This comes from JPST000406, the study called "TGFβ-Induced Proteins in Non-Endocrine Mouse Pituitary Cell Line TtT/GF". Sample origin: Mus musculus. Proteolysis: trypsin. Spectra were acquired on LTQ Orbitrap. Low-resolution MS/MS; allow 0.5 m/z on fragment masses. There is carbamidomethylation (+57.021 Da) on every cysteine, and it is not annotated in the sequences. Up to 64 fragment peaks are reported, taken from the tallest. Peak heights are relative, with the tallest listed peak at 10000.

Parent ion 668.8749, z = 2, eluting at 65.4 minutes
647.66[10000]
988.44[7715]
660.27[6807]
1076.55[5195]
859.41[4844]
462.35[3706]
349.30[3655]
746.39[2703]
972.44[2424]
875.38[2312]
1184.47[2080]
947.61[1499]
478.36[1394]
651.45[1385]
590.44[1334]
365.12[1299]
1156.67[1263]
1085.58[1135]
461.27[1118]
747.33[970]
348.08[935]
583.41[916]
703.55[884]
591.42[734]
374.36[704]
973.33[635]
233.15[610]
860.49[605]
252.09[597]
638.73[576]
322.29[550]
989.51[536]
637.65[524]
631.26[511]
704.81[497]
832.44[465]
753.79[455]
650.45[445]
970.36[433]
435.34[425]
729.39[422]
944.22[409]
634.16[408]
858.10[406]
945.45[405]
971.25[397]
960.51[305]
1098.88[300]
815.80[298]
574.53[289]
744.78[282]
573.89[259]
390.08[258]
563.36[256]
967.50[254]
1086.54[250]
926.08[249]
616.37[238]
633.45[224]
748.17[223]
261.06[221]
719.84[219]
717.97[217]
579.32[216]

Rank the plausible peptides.
* FIEDELQIPVK[Label:13C(6)], probability 0.99

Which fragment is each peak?
a2 233.15
y2 252.09
b2 261.06
y3 349.30
b3 390.08
y4 462.35
y5 590.44
b5-H2O 616.37
b5 634.16
prec-H2O^2 660.27
y6 703.55
b6-H2O 729.39
y7 832.44
b7 875.38
y8 947.61
a8 960.51
b8 988.44
b8 13C 989.51
y9 1076.55
b9 1085.58
b9 13C 1086.54
a10 1156.67